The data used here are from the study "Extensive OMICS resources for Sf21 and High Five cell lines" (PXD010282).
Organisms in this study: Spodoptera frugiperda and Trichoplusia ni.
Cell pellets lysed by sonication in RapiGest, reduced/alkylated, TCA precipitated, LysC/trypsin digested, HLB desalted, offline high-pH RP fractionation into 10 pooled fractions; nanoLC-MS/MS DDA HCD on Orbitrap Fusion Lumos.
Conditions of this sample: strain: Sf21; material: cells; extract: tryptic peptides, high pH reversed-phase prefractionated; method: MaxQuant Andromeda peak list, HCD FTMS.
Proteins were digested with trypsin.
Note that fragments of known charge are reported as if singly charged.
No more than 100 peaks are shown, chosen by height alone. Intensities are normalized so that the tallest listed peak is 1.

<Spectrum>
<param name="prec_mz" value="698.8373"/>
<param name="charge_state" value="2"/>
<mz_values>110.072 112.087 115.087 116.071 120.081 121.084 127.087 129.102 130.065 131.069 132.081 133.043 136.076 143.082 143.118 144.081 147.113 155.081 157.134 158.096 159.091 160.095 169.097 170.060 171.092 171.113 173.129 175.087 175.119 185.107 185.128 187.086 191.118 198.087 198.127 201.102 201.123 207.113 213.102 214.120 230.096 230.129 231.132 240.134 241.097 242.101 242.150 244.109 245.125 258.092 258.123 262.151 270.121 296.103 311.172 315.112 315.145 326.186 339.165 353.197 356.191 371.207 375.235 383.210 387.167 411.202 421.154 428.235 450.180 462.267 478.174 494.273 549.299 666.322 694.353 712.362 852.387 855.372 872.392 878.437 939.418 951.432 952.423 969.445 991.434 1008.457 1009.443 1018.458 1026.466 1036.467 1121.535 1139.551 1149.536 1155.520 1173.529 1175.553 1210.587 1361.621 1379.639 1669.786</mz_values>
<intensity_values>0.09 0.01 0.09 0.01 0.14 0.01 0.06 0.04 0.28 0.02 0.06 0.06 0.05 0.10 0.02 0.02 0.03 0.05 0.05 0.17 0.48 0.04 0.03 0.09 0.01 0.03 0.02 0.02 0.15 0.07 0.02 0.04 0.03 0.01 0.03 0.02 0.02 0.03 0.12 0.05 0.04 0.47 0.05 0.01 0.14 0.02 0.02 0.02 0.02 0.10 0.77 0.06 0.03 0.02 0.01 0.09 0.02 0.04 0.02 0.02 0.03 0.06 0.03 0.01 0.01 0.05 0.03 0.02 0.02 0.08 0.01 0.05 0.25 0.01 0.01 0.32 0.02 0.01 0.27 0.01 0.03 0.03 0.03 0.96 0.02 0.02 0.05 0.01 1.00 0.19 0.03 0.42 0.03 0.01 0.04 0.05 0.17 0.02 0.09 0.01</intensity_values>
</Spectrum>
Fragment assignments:
ion	m/z
y1	175.119
y2	262.151
y3	375.235
y4	462.267
y5	549.299
y6	712.362
y7	872.392
y8	969.445
y9	1026.466
y10	1139.551
y11	1210.587
b2	258.123
b3	371.207
y2-NH3	245.125
y6-H2O	694.353
y7-NH3	855.372
y8-H2O	951.432
y8-NH3	952.423
y9-H2O	1008.457
y9-NH3	1009.443
y10-H2O	1121.535
b3-H2O	353.197
a2	230.129
internal GP-CO	127.087
internal LG-CO	143.118
internal GP	155.081
internal AL-CO	157.134
internal LG	171.113
internal SL-CO	173.129
internal AL	185.128
internal SL	201.123
internal PC[Carbamidomethyl]-CO	230.096
internal ALG	242.150
internal PC[Carbamidomethyl]	258.092
internal GPC[Carbamidomethyl]	315.112
internal PC[Carbamidomethyl]Y	421.154
internal GPC[Carbamidomethyl]Y	478.174
immonium R-NH3	112.087
immonium C(cam)	133.043
immonium Y	136.076
immonium W	159.091
immonium W isotope	160.095
a2 isotope	231.132
Sequence: WALGPC[Carbamidomethyl]YSSLSR (99%)
Modified residues: carbamidomethylation on C6; Formula: C62H93N17O18S; Precursor mass error: -0.3 ppm; Explained intensity: 70%; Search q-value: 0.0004; Observed mass: 1395.660 Da; Order not shown by the fragments: none